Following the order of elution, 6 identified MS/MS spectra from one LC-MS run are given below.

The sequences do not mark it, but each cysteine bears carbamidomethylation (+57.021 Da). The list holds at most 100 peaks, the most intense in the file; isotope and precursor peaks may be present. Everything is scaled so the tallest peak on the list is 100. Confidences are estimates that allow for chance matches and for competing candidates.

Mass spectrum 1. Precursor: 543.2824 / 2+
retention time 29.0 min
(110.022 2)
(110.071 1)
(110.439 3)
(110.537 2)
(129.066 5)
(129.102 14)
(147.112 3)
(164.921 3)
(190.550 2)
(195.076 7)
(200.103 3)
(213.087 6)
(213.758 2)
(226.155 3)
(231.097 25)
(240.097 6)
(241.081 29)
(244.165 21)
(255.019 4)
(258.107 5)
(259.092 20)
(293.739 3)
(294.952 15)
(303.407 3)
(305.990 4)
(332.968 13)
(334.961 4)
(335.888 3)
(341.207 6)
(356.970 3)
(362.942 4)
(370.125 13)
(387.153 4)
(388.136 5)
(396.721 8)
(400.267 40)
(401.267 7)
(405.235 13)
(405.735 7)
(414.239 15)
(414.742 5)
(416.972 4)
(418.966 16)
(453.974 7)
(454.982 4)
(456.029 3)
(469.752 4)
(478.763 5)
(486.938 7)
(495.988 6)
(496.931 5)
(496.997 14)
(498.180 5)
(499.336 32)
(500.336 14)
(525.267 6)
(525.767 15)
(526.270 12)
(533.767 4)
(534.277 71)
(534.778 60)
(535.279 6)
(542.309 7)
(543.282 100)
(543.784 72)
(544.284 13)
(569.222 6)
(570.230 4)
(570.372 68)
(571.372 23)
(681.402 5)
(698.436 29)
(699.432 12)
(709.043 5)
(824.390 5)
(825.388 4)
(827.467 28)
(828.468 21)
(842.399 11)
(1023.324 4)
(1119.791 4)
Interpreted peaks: y1-H2O 129.102; y1 147.112; internal-QA 200.103; y2-H2O 226.155; a2 231.097; internal-EQ-H2O 240.097; b2-H2O 241.081; y2 244.165; internal-EQ 258.107; b2 259.092; y6-NH3^2 341.207; b3-H2O 370.125; internal-EEQ 387.153; b3 388.136; y3 400.267; y3 iso1 401.267; y7-H2O^2 405.235; y7-H2O^2 iso1 405.735; y7^2 414.239; y7^2 iso1 414.742; y8-H2O^2 469.752; y8^2 478.763; b4-H2O 498.180; y4 499.336; y4 iso1 500.336; p-H2O^2 534.277; p-H2O^2 iso1 534.778; p-H2O^2 iso2 535.279; p^2 543.282; p^2 iso1 543.784; p^2 iso2 544.284; b5-H2O 569.222; b5-H2O iso1 570.230; y5 570.372; y5 iso1 571.372; y6-NH3 681.402; y6 698.436; b7-H2O 824.390; b7-H2O iso1 825.388; y7 827.467; y7 iso1 828.468; b7 842.399
Assignment: EEEQAVRPK (confidence 0.99)
Mods: none | Molecular formula: C45H76N14O17 | Source protein: G2/mitotic-specific cyclin-B1 (CCNB1, P14635) | Organism: Homo sapiens | Observed mass: 1084.550 Da

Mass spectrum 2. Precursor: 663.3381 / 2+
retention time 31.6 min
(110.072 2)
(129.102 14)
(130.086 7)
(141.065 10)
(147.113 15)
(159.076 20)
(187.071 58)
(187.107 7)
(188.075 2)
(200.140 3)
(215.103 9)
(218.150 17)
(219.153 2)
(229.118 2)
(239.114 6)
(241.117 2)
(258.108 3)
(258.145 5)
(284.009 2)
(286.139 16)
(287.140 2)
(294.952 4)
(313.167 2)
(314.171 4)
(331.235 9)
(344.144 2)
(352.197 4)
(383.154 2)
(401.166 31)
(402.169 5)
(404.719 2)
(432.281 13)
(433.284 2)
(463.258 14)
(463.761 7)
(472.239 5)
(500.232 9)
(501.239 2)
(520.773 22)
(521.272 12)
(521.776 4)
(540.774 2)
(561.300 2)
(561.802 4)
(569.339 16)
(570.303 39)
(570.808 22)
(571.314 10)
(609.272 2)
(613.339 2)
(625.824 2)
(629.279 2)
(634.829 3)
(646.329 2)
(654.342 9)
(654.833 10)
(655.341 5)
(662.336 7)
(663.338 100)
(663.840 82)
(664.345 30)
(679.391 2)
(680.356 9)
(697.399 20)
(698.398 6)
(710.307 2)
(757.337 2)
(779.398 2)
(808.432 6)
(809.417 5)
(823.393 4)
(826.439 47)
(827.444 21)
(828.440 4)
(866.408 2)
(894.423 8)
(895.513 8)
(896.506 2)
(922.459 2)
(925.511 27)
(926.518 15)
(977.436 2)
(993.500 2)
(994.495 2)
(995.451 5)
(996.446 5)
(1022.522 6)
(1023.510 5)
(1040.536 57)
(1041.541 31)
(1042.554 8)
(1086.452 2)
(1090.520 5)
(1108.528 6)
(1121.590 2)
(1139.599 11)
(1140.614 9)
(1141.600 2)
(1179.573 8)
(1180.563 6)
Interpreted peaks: imm. H 110.072; y1-H2O 129.102; y1-NH3 130.086; y1 147.113; a2 159.076; b2 187.071; internal-VD-CO 187.107; b2 iso1 188.075; y2-H2O 200.140; internal-VD 215.103; y2 218.150; y2 iso1 219.153; internal-EV 229.118; internal-HT 239.114; internal-EQ 258.108; a3 258.145; b3 286.139; b3 iso1 287.140; internal-VDV 314.171; y3 331.235; internal-EVD 344.144; internal-HTL 352.197; b4-H2O 383.154; b4 401.166; b4 iso1 402.169; y7-H2O^2 404.719; y4 432.281; y4 iso1 433.284; y8^2 463.258; y8^2 iso1 463.761; a5 472.239; b5 500.232; b5 iso1 501.239; y9^2 520.773; y9^2 iso1 521.272; y9^2 iso2 521.776; y10-H2O^2 561.300; y5 569.339; y10^2 570.303; y10^2 iso1 570.808; y10^2 iso2 571.314; y11-H2O^2 625.824; b6 629.279; y11^2 634.829; p-H2O^2 654.342; p-NH3^2 654.833; p^2 663.338; p^2 iso1 663.840; p^2 iso2 664.345; y6-H2O 679.391; y6 697.399; y6 iso1 698.398; b7 757.337; y7-H2O 808.432; y7-NH3 809.417; y7 826.439; y7 iso1 827.444; y7 iso2 828.440; y8 925.511; y8 iso1 926.518; b9-H2O 977.436; b9 995.451; b9 iso1 996.446; y9-H2O 1022.522; y9-NH3 1023.510; y9 1040.536; y9 iso1 1041.541; b10-H2O 1090.520; b10 1108.528; y10-H2O 1121.590; y10 1139.599; b11 1179.573
Assignment: GEVDVEQHTLAK (confidence 0.99)
Mods: none | Molecular formula: C56H92N16O21 | Observed mass: 1324.662 Da

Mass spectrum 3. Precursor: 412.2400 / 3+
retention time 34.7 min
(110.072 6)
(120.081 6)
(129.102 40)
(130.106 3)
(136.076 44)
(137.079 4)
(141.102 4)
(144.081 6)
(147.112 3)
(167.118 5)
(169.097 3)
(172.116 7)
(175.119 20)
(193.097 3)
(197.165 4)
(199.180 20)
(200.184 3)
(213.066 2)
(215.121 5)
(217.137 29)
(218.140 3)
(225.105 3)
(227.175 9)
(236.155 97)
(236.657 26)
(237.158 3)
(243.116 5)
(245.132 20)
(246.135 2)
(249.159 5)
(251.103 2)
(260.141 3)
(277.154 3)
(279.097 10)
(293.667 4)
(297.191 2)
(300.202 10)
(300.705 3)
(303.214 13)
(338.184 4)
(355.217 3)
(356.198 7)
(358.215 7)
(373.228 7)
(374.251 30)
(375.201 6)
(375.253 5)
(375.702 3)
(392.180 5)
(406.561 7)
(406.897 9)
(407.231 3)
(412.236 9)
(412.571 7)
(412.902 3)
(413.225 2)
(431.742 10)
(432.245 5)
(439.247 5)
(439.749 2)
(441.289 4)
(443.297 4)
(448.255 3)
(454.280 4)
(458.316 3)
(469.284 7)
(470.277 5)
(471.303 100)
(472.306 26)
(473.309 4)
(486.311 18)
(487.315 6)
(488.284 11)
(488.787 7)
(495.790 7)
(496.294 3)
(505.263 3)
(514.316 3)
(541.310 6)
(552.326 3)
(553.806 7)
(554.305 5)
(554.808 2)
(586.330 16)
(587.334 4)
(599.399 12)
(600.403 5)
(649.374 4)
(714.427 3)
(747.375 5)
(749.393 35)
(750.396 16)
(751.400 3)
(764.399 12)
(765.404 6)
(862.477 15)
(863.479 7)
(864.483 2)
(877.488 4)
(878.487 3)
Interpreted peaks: imm. Y 136.076; imm. Y iso1 137.079; internal-PA-CO 141.102; internal-PA 169.097; y1 175.119; internal-LI-CO 199.180; internal-LI-CO iso1 200.184; internal-ML-CO 217.137; internal-ML-CO iso1 218.140; internal-LI 227.175; y4^2 236.155; y4^2 iso1 236.657; y4^2 iso2 237.158; b2-NH3 243.116; internal-ML 245.132; internal-ML iso1 246.135; internal-IY-CO 249.159; internal-YD-CO 251.103; b2 260.141; internal-IY 277.154; internal-YD 279.097; y5^2 293.667; internal-PAK 297.191; y2 303.214; b3-H2O 355.217; b3-NH3 356.198; internal-MLI 358.215; b3 373.228; y3 374.251; y6^2 375.201; y3 iso1 375.253; y6^2 iso1 375.702; internal-IYD 392.180; p-NH3^3 406.561; p-NH3^3 iso1 406.897; p-NH3^3 iso2 407.231; p^3 412.236; p^3 iso1 412.571; p^3 iso2 412.902; y7^2 431.742; y7^2 iso1 432.245; y4-NH3 454.280; a4 458.316; b4-NH3 469.284; y4 471.303; y4 iso1 472.306; y4 iso2 473.309; b4 486.311; b4 iso1 487.315; y8^2 488.284; y8^2 iso1 488.787; internal-LIYD 505.263; y9^2 553.806; y9^2 iso1 554.305; y9^2 iso2 554.808; y5 586.330; y5 iso1 587.334; b5 649.374; b6-NH3 747.375; y6 749.393; y6 iso1 750.396; y6 iso2 751.400; b6 764.399; b6 iso1 765.404; y7 862.477; y7 iso1 863.479; y7 iso2 864.483
Assignment: KMLIYDPAKR (confidence 0.90)
Mods: none | Molecular formula: C56H95N15O14S | Source protein: Cyclin-dependent kinase 1 (CDK1, P06493) | Organism: Homo sapiens | Observed mass: 1233.698 Da

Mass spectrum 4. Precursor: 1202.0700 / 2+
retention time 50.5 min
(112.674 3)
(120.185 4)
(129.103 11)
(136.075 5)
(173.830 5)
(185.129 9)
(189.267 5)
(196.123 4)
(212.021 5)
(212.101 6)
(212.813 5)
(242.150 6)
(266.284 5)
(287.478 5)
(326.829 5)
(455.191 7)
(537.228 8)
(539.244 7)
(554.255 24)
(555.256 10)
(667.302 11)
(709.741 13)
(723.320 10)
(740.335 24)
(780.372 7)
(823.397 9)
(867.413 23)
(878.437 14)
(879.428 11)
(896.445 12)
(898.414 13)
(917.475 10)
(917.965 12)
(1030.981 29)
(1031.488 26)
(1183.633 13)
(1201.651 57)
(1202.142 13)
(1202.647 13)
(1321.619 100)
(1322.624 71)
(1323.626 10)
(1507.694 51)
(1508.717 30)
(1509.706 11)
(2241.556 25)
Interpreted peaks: imm. Y 136.075; b2 185.129; internal-PN 212.101; b3 242.150; y4 539.244; internal-PNNEV 554.255; internal-PNNEV iso1 555.256; y5 667.302; internal-PNNEVW 740.335; y6 780.372; y7 867.413; b9-H2O 878.437; b9-NH3 879.428; b9 896.445; y17^2 1030.981; y17^2 iso1 1031.488; y11 1321.619; y11 iso1 1322.624; y11 iso2 1323.626; y12 1507.694
Assignment: ALGTPNNEVWPEVESLQDYKN (confidence 0.90)
Mods: none | Molecular formula: C106H159N27O37 | Source protein: Cyclin-dependent kinase 1 (CDK1, P06493) | Organism: Homo sapiens | Observed mass: 2402.125 Da

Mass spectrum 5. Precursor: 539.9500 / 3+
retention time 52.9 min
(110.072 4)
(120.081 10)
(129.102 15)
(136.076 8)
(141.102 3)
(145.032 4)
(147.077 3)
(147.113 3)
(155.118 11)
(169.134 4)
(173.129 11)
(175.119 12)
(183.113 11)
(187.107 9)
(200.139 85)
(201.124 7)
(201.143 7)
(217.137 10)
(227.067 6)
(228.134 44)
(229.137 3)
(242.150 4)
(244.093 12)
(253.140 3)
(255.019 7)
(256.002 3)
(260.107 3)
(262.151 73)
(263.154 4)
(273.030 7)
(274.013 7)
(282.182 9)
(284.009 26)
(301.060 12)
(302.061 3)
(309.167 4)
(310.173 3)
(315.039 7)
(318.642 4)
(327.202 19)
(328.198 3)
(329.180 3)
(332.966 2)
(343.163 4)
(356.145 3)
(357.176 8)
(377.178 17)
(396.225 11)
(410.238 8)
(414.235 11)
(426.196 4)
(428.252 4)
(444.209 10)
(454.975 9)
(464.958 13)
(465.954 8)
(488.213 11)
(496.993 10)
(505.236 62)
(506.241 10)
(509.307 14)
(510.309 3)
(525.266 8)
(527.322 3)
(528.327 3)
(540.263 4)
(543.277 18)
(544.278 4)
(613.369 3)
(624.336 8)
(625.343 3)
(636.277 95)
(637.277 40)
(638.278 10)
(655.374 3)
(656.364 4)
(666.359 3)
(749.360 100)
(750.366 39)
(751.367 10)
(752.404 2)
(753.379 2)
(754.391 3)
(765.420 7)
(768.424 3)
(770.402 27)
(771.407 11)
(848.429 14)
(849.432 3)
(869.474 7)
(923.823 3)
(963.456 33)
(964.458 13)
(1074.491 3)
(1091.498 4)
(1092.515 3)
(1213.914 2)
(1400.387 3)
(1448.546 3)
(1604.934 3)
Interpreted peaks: internal-SL-CO 173.129; y1 175.119; internal-SL-H2O 183.113; internal-VS 187.107; a2 200.139; internal-SL 201.124; a2 iso1 201.143; b2 228.134; b2 iso1 229.137; internal-LQ 242.150; internal-QD 244.093; internal-MQ 260.107; y2 262.151; y2 iso1 263.154; y5^2 318.642; b3 327.202; internal-SLQ 329.180; internal-QDV 343.163; internal-LQD 357.176; y3 377.178; b4-H2O 396.225; b4 414.235; internal-VSLQ 428.252; internal-SLQD 444.209; y4-NH3 488.213; y4 505.236; y4 iso1 506.241; b5-H2O 509.307; b5-H2O iso1 510.309; b5 527.322; y5 636.277; y5 iso1 637.277; y5 iso2 638.278; b6 655.374; y6 749.360; y6 iso1 750.366; y6 iso2 751.367; b7-NH3 753.379; b7 770.402; b7 iso1 771.407; y7 848.429; y7 iso1 849.432; b8 869.474; y8 963.456; y8 iso1 964.458; y9-NH3 1074.491
Assignment: NIVSLQDVLMQDSR (confidence 0.99)
Mods: none | Molecular formula: C67H116N20O24S | Source protein: Cyclin-dependent kinase 1 (CDK1, P06493) | Organism: Homo sapiens | Observed mass: 1616.828 Da

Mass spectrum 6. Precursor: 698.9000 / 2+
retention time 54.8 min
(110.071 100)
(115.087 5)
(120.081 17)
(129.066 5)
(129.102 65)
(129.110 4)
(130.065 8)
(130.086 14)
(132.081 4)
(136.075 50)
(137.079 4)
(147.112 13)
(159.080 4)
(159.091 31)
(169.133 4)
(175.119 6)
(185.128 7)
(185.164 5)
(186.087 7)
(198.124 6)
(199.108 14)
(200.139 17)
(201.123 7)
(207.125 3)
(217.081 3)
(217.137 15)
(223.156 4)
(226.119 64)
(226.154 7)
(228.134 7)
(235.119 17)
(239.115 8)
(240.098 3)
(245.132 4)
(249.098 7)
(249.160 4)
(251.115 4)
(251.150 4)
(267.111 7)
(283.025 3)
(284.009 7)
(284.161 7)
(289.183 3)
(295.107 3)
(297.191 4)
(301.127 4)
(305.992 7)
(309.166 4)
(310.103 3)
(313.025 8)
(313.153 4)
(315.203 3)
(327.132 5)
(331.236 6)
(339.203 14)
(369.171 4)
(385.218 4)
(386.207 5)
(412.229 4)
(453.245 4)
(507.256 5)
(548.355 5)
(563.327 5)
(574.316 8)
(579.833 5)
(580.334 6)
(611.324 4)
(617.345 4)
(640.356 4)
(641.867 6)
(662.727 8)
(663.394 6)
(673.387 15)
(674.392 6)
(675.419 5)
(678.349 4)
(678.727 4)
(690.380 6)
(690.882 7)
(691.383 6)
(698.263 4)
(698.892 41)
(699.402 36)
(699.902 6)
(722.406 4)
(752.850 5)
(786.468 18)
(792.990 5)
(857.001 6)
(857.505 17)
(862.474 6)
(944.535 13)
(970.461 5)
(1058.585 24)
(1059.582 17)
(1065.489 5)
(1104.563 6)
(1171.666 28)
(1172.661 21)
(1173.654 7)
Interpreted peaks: y1-H2O 129.102; y1-NH3 130.086; y1 147.112; a2 198.124; y2-H2O 200.139; y2-NH3 201.123; b2 226.119; y3 331.236; b3 339.203; b4 453.245; y5 574.316; y6 673.387; y6 iso1 674.392; p-NH3^2 690.380; p-NH3^2 iso1 690.882; p-NH3^2 iso2 691.383; p^2 698.892; y7 786.468; y8 857.505; y9 944.535; y10 1058.585; y10 iso1 1059.582; y11 1171.666; y11 iso1 1172.661; y11 iso2 1173.654
Assignment: PQLNSALVQDLAK (confidence 0.90)
Mods: none | Molecular formula: C61H105N17O20 | Source protein: G2/mitotic-specific cyclin-B1 (CCNB1, P14635) | Organism: Homo sapiens | Observed mass: 1395.785 Da

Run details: Organism(s): Homo sapiens. Ions fragmented via HCD.